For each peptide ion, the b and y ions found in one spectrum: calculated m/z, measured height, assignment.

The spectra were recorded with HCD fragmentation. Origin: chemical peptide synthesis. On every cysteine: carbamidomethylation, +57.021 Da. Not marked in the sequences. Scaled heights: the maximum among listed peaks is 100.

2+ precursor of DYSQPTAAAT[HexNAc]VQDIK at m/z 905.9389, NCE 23
147.113 6 y1
260.197 6 y2
279.098 70 b2
366.130 22 b3
375.224 7 y3
494.188 40 b4
503.282 9 y4
591.241 4 b5
602.351 7 y5
659.348 23 y11(2+)
692.289 4 b6
723.378 7 y12(2+)
763.326 11 b7
766.894 1 y13(2+)
834.363 9 b8
905.400 7 b9
906.478 9 y6
977.515 12 y7
1048.552 16 y8
1119.589 6 y9
1220.637 4 y10
1317.690 100 y11
1445.748 1 y12

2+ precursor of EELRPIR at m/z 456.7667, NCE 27
175.119 24 y1
259.092 5 b2
271.182 2 y4(2+)
288.203 6 y2
327.724 100 y5(2+)
385.256 29 y3
392.245 22 y6(2+)
528.278 6 b4
738.414 10 b6

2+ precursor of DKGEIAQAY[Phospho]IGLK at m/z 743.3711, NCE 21
147.113 29 y1
244.129 35 b2
260.197 8 y2
317.218 9 y3
430.193 34 b4
430.302 13 y4
543.277 62 b5
613.776 24 b11(2+)
614.314 40 b6
673.332 11 y5
685.858 73 y12(2+)
744.369 100 y6
813.410 14 b8
872.428 26 y7
943.465 87 y8
1056.549 42 y9
1169.524 11 b10
1226.545 15 b11
1242.613 66 y11
1339.629 33 b12

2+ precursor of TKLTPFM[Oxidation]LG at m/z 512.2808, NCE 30
189.123 64 y2
230.150 38 b2
336.159 38 y3
343.234 34 b3
344.705 15 b6(2+)
418.223 52 b7(2+)
444.282 81 b4
483.227 11 y4
580.280 100 y5
681.328 12 y6
688.403 57 b6
835.438 51 b7

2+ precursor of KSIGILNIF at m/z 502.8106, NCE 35
166.086 100 y1
216.134 3 b2
279.170 18 y2
306.708 2 b6(2+)
329.218 7 b3
363.729 2 b7(2+)
386.240 6 b4
420.271 2 b8(2+)
499.324 51 b5
612.408 26 b6
726.451 66 b7
839.535 16 b8

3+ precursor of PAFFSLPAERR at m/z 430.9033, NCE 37
166.114 11 y2(2+)
169.097 86 b2
175.119 100 y1
266.154 1 y4(2+)
314.680 81 y5(2+)
316.166 11 b3
331.220 26 y2
371.222 17 y6(2+)
414.738 24 y7(2+)
460.263 3 y3
488.272 50 y8(2+)
531.300 8 y4
561.806 44 y9(2+)
597.325 41 y10(2+)
628.353 71 y5
741.437 7 y6
828.469 18 y7
975.537 7 y8